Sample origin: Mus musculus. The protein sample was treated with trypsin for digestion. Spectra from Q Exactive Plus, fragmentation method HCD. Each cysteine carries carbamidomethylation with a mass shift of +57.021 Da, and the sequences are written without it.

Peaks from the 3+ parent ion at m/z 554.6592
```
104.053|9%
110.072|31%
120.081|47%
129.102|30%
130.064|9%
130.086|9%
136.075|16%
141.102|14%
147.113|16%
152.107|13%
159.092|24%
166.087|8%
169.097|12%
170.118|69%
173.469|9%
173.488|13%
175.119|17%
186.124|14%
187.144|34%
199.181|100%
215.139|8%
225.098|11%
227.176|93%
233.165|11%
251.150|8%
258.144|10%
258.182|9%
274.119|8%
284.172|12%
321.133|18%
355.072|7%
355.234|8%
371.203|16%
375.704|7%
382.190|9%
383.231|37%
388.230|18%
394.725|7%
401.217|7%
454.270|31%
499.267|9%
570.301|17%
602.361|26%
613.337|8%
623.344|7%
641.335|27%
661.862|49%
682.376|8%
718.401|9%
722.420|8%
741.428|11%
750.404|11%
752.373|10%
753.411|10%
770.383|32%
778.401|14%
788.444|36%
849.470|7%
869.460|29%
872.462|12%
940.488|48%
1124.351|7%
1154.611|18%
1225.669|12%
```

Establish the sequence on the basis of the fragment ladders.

The neutral mass calculated from the precursor m/z 554.6592 and charge 3+ is 1660.956 Da.

With water plus a proton (19.018) as the starting point, the y ladder from the C-terminus reads:
y1 147.113: +128.095 = K
y2 284.172: +137.059 = H
y3 371.203: +87.031 = S
y4 499.267: +128.064 = Q
y5 570.301: +71.034 = A
y6 641.335: +71.034 = A
y7 770.383: +129.048 = E
y8 869.460: +99.077 = V
y9 940.488: +71.028 = A
y? 1154.611: +214.123 = possibly L/I + T
Step from the last y ion to MH+: 507.35 = a gap of unknown composition

The steps fix [507.35][214.123]AVEAAQSHK, where a mass stands for residues that they leave open.

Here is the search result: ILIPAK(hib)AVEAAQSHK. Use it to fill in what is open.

507.35: ILIPA, 507.342 by calculation
214.123: K(hib), 214.132 by calculation
Whole peptide: calculated 1660.951 Da, measured 1660.956.

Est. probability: 90%
Ion assignments: 147.113 is y1 +K, 284.172 is y2 +H, 371.203 is y3 +S, 499.267 is y4 +Q, 570.301 is y5 +A, 641.335 is y6 +A, 770.383 is y7 +E, 869.460 is y8 +V, 940.488 is y9 +A, 1154.611 is y10 +K(hib), 1225.669 is y11 +A, 613.337 is y11 2+, 661.862 is y12 2+ +P, 718.401 is y13 2+ +I, 227.176 is b2 +IL, 129.102 is y1-H2O, 130.086 is y1-NH3, 752.373 is y7-H2O, 199.181 is a2, 141.102 is PA-CO internal, 169.097 is PA internal, 225.098 is SH internal, 383.231 is PAK(hib) internal, 454.270 is PAK(hib)A internal, 682.376 is PAK(hib)AVE internal, 110.072 is immonium H